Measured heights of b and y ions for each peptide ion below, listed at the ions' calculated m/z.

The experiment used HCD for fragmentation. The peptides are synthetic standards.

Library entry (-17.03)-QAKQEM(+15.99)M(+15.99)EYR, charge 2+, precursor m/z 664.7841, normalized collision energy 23
175.119 43 y(1)
311.171 52 b(3)
338.182 73 y(2)
439.230 48 b(4)
467.225 30 y(3)
509.702 40 y(7)²⁺
568.273 43 b(5)
573.750 100 y(8)²⁺
614.260 32 y(4)
761.296 59 y(5)
890.338 88 y(6)
991.386 40 b(8)
1018.397 78 y(7)

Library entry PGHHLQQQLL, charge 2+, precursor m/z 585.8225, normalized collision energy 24
132.102 3 y(1)
245.186 10 y(2)
292.140 3 b(3)
373.245 3 y(3)
399.704 5 b(7)²⁺
429.199 5 b(4)
463.733 99 b(8)²⁺
501.303 4 y(4)
520.275 100 b(9)²⁺
537.296 1 y(9)²⁺
542.283 10 b(5)
629.362 5 y(5)
670.342 11 b(6)
742.446 2 y(6)
798.401 14 b(7)
879.505 3 y(7)
926.459 16 b(8)
1039.543 3 b(9)

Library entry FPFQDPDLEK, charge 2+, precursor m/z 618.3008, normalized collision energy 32
147.113 21 y(1)
245.128 48 b(2)
276.155 11 y(2)
389.239 22 y(3)
392.197 6 b(3)
496.240 4 y(8)²⁺
504.266 4 y(4)
520.255 5 b(4)
544.767 81 y(9)²⁺
601.319 100 y(5)
635.282 23 b(5)
716.346 31 y(6)
844.405 31 y(7)
847.362 12 b(7)
960.446 4 b(8)
991.473 58 y(8)
1088.526 13 y(9)

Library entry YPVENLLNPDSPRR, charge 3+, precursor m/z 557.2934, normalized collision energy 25
175.119 3 y(1)
258.156 33 y(4)²⁺
261.123 22 b(2)
360.192 7 b(3)
364.196 7 y(6)²⁺
421.217 3 y(7)²⁺
477.759 19 y(8)²⁺
489.234 5 b(4)
515.305 12 y(4)
534.301 14 y(9)²⁺
591.323 36 y(10)²⁺
655.844 83 y(11)²⁺
705.378 100 y(12)²⁺
716.361 2 b(6)
727.385 3 y(6)
753.905 50 y(13)²⁺
1155.568 7 b(10)

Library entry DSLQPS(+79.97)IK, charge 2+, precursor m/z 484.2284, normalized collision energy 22
147.113 4 y(1)
203.066 23 b(2)
260.197 2 y(2)
316.150 19 b(3)
326.657 1 y(5)²⁺
383.199 17 y(6)²⁺
427.195 6 y(3)
444.209 26 b(4)
524.248 100 y(4)
652.307 24 y(5)
765.391 26 y(6)

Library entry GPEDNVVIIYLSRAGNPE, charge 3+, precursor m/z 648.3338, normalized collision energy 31
148.060 12 y(1)
155.081 4 b(2)
245.113 100 y(2)
284.124 4 b(3)
359.156 3 y(3)
399.151 7 b(4)
487.215 1 y(5)
503.751 1 y(9)²⁺
513.194 3 b(5)
612.262 15 b(6)
643.316 6 y(6)
711.331 14 b(7)
730.348 27 y(7)
764.412 2 b(14)²⁺
792.923 2 b(15)²⁺
824.415 21 b(8)
843.432 23 y(8)
937.499 12 b(9)
1006.495 24 y(9)
1100.562 3 b(10)
1119.579 4 y(10)
1232.663 2 y(11)

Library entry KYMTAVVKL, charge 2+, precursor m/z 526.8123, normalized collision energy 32
132.102 15 y(1)
260.197 100 y(2)
292.166 15 b(2)
359.265 26 y(3)
423.206 11 b(3)
458.334 7 y(4)
524.254 7 b(4)
529.371 7 y(5)
595.291 26 b(5)
630.419 19 y(6)
694.359 85 b(6)
761.459 48 y(7)
793.428 85 b(7)
921.523 11 b(8)
924.522 41 y(8)

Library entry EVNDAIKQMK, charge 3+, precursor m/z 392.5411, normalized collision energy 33
147.113 100 y(1)
278.153 17 y(2)
324.199 9 y(5)²⁺
359.718 12 y(6)²⁺
406.212 16 y(3)
417.231 19 y(7)²⁺
474.253 17 y(8)²⁺
534.307 47 y(4)
647.391 21 y(5)
718.428 19 y(6)
833.455 5 y(7)

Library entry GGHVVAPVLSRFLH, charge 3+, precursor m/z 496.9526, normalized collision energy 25
156.077 86 y(1)
252.109 100 b(3)
309.672 41 b(7)²⁺
351.178 65 b(4)
386.727 11 y(6)²⁺
450.246 21 b(5)
484.787 93 y(8)²⁺
520.306 42 y(9)²⁺
521.283 40 b(6)
537.314 5 b(11)²⁺
569.840 58 y(10)²⁺
572.330 7 y(4)
618.336 4 b(7)
619.374 36 y(11)²⁺
659.362 34 y(5)
667.391 36 b(13)²⁺
717.404 16 b(8)
772.446 38 y(6)
871.515 6 y(7)
968.568 14 y(8)

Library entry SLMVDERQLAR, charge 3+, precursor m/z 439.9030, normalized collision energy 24
175.119 1 y(1)
201.123 9 b(2)
322.204 1 y(5)²⁺
386.725 13 y(6)²⁺
444.238 6 y(7)²⁺
493.773 19 y(8)²⁺
559.293 100 y(9)²⁺
615.835 3 y(10)²⁺

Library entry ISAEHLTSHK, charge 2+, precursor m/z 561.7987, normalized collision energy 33
147.113 32 y(1)
201.123 27 b(2)
284.172 14 y(2)
361.701 19 y(6)²⁺
371.204 8 y(3)
401.203 5 b(4)
426.222 14 y(7)²⁺
461.741 46 y(8)²⁺
472.251 38 y(4)
505.257 100 y(9)²⁺
538.262 25 b(5)
585.336 37 y(5)
651.346 16 b(6)
722.394 50 y(6)
752.394 14 b(7)
851.437 23 y(7)
922.474 40 y(8)
976.485 10 b(9)
1009.506 47 y(9)